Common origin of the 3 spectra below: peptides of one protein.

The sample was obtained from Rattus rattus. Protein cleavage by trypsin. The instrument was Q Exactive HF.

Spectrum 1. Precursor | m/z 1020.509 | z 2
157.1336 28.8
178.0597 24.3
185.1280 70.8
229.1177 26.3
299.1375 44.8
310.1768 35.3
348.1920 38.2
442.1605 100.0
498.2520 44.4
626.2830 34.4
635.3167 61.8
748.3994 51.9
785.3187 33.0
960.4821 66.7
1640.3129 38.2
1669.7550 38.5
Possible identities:
  ALYYDLINNPDIHSTYK [high]
Assignments:
157.1336 28.8 a2
178.0597 24.3 unknown
185.1280 70.8 b2
229.1177 26.3 internal DL
299.1375 44.8 unknown
310.1768 35.3 y2
348.1920 38.2 b3
442.1605 100.0 internal YYD
498.2520 44.4 y4
626.2830 34.4 b5
635.3167 61.8 y5
748.3994 51.9 y6
785.3187 33.0 unknown
960.4821 66.7 y8
1640.3129 38.2 unknown
1669.7550 38.5 unknown

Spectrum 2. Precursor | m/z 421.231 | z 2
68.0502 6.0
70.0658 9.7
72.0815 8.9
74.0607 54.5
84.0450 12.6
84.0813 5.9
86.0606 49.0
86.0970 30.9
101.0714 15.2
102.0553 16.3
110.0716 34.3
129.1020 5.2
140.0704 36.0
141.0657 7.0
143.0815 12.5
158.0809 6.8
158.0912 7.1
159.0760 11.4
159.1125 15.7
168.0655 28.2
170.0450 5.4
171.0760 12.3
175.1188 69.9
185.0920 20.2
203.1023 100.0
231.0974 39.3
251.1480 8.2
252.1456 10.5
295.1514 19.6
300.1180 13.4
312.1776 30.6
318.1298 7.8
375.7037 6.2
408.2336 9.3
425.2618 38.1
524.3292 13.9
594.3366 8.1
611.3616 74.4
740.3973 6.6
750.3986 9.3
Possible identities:
  TESVIHR [high]
Assignments:
68.0502 6.0 unknown
70.0658 9.7 unknown
72.0815 8.9 Imm-V
74.0607 54.5 a1
84.0450 12.6 Imm-E-H2O
84.0813 5.9 unknown
86.0606 49.0 unknown
86.0970 30.9 Imm-L/I
101.0714 15.2 unknown
102.0553 16.3 Imm-E
110.0716 34.3 Imm-H
129.1020 5.2 unknown
140.0704 36.0 unknown
141.0657 7.0 unknown
143.0815 12.5 unknown
158.0809 6.8 unknown
158.0912 7.1 y1-NH3
159.0760 11.4 unknown
159.1125 15.7 unknown
168.0655 28.2 unknown
170.0450 5.4 unknown
171.0760 12.3 unknown
175.1188 69.9 y1
185.0920 20.2 unknown
203.1023 100.0 a2
231.0974 39.3 b2
251.1480 8.2 internal IH
252.1456 10.5 unknown
295.1514 19.6 y2-NH3
300.1180 13.4 b3-H2O
312.1776 30.6 y2
318.1298 7.8 b3
375.7037 6.2 unknown
408.2336 9.3 y3-NH3
425.2618 38.1 y3
524.3292 13.9 y4
594.3366 8.1 y5-NH3
611.3616 74.4 y5
740.3973 6.6 y6
750.3986 9.3 unknown

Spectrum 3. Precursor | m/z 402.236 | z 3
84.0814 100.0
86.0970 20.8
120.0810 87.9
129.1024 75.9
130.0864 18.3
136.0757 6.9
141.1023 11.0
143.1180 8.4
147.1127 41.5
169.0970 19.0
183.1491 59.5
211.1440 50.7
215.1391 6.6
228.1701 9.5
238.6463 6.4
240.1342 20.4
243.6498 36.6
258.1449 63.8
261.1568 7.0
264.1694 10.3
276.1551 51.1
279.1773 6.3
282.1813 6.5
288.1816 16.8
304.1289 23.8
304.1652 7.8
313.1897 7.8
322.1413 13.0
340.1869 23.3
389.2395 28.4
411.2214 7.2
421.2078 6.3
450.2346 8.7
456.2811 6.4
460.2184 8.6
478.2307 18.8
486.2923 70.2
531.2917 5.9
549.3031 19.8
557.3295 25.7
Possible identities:
  VKSSFVAPLEK [high]
Assignments:
84.0814 100.0 Imm-K-NH3
86.0970 20.8 Imm-L/I
120.0810 87.9 Imm-F
129.1024 75.9 y1-H2O
130.0864 18.3 y1-NH3
136.0757 6.9 unknown
141.1023 11.0 internal AP-CO
143.1180 8.4 unknown
147.1127 41.5 y1
169.0970 19.0 internal AP
183.1491 59.5 unknown
211.1440 50.7 b2-NH3
215.1391 6.6 unknown
228.1701 9.5 b2
238.6463 6.4 unknown
240.1342 20.4 unknown
243.6498 36.6 y4²⁺
258.1449 63.8 y2-H2O
261.1568 7.0 unknown
264.1694 10.3 unknown
276.1551 51.1 y2
279.1773 6.3 unknown
282.1813 6.5 internal APL
288.1816 16.8 unknown
304.1289 23.8 internal SSF-H2O
304.1652 7.8 unknown
313.1897 7.8 unknown
322.1413 13.0 internal SSF
340.1869 23.3 internal PLE
389.2395 28.4 y3
411.2214 7.2 internal APLE
421.2078 6.3 internal SSFV
450.2346 8.7 internal KSSF
456.2811 6.4 unknown
460.2184 8.6 unknown
478.2307 18.8 unknown
486.2923 70.2 y4
531.2917 5.9 b5-H2O
549.3031 19.8 b5
557.3295 25.7 y5

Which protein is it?
Alpha-2 antiplasmin (Serpinf1, Q68G45, Rattus norvegicus).

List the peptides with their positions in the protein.
TESVIHR (100-106), ALYYDLINNPDIHSTYK (107-123), VKSSFVAPLEK (150-160).

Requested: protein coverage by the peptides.
35/418 residues (8%).